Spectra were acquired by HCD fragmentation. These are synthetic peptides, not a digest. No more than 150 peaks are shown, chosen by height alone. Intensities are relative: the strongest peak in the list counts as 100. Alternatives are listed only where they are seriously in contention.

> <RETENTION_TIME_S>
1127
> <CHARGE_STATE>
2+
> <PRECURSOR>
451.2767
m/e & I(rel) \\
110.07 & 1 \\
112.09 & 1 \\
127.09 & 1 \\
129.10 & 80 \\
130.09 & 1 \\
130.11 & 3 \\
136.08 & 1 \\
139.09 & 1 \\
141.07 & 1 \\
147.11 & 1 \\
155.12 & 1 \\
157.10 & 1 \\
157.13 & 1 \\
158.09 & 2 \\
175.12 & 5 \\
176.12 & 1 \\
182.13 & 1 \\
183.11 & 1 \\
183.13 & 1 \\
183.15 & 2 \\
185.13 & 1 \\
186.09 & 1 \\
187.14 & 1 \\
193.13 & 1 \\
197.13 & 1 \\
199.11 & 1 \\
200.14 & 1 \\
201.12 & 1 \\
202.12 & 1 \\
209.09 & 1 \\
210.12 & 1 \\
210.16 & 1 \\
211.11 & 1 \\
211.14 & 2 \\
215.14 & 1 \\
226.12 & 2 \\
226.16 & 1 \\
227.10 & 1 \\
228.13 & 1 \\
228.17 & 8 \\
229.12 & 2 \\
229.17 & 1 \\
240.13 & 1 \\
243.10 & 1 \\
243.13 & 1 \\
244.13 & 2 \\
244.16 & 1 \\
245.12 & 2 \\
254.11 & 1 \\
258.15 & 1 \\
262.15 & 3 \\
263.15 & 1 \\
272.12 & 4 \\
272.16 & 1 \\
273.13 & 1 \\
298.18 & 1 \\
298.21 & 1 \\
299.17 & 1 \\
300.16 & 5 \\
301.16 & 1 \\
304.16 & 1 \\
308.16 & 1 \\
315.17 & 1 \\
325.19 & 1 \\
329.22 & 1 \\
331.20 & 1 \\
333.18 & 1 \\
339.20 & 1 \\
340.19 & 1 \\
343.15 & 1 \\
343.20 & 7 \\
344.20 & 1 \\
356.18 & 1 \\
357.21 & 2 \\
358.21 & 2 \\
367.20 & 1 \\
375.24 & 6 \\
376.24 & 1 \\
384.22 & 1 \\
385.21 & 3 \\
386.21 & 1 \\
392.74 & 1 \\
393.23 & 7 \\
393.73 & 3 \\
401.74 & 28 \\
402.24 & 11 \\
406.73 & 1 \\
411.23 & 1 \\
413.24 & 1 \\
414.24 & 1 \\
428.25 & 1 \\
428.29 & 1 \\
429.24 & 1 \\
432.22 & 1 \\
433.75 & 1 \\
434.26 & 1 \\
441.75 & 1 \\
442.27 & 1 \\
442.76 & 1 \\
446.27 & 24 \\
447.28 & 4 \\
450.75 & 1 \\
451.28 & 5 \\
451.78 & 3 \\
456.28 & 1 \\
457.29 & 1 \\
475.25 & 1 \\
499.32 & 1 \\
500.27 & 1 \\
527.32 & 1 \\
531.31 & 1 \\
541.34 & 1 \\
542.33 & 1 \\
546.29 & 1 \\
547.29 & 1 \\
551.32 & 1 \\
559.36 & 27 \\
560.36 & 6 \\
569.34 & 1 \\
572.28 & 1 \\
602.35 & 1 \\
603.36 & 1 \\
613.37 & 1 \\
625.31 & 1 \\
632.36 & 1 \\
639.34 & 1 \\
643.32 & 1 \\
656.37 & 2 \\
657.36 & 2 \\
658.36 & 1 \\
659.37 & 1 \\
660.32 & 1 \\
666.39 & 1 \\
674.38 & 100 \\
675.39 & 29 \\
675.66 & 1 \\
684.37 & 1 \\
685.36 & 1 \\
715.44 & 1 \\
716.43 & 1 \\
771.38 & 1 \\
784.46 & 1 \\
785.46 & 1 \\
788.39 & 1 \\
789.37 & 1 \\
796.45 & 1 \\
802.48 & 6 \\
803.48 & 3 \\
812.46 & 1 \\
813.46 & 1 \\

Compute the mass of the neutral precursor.
First m/z − 1.00728, then × 2: 900.539 Da.

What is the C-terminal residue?
R = arginine.

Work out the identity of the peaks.
175.12 is y1 +R; 262.15 is y2 +S; 375.24 is y3 +I; 446.27 is y4 +A; 559.36 is y5 +I; 674.38 is y6 +D; 802.48 is y7 +K; 401.74 is y7^2; 228.17 is b2 +VK; 343.20 is b3 +D; 456.28 is b4 +I; 527.32 is b5 +A; 158.09 is y1-NH3; 245.12 is y2-NH3; 358.21 is y3-NH3; 429.24 is y4-NH3; 541.34 is y5-H2O; 542.33 is y5-NH3; 656.37 is y6-H2O; 657.36 is y6-NH3; 785.46 is y7-NH3; 392.74 is y7-H2O^2; 393.23 is y7-NH3^2; 210.16 is b2-H2O; 211.14 is b2-NH3; 325.19 is b3-H2O; 428.29 is a4; 499.32 is a5; 442.27 is parent-H2O^2; 442.76 is parent-NH3^2; 451.28 is parent^2; 157.13 is int(IA-CO); 183.11 is int(IS-H2O); 185.13 is int(IA); 201.12 is int(IS); 229.12 is int(DI); 244.13 is int(KD); 272.16 is int(AIS); 298.21 is int(IAI); 300.16 is int(DIA); 357.21 is int(KDI); 413.24 is int(DIAI); 428.25 is int(KDIA); 112.09 is immonium R-NH3; 176.12 is y1 13C; 229.17 is b2 13C; 263.15 is y2 13C; 301.16 is int(DIA) 13C; 344.20 is b3 13C; 376.24 is y3 13C; 393.73 is y7-NH3^2 13C; 402.24 is y7^2 13C; 447.28 is y4 13C; 451.78 is parent^2 13C; 560.36 is y5 13C; 658.36 is y6-NH3 13C; 675.39 is y6 13C; 803.48 is y7 13C

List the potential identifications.
VKDIAISR (99%)